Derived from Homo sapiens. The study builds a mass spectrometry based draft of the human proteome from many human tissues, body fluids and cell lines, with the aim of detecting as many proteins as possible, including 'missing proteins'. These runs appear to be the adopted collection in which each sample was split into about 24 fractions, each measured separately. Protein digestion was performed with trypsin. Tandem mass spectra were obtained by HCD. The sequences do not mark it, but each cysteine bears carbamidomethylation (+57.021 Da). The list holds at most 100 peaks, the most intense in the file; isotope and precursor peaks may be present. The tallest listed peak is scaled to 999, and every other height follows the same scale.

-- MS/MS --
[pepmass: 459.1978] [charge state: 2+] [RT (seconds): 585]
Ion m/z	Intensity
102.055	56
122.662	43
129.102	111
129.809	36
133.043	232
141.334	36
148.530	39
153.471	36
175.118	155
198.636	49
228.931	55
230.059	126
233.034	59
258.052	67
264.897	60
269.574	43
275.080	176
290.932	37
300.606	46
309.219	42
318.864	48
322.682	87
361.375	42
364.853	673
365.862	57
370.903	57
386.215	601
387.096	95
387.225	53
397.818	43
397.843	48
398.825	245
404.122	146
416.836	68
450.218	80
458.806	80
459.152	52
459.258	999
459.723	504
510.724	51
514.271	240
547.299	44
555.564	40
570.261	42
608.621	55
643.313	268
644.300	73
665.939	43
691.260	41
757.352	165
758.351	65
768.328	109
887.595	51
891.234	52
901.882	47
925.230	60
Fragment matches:
| m/z | ion |
|---|---|
| 386.215 | y3 |
| 643.313 | y5 |
| 514.271 | y4 |
| 133.043 | a1 |
| 275.080 | b2 |
| 757.352 | y6 |
| 175.118 | y1 |
| 404.122 | b3 |
| 387.096 | b3-NH3 |
| 258.052 | b2-NH3 |
| 758.351 | y6 isotope |
| 102.055 | immonium E |
Call: CNEQPNR
Certainty: near certain
Calculated monoisotopic mass: 916.3821 Da; Precursor error: -1.2 ppm; Matched intensity: 33%; Order not fixed by the main ion series: P5-N6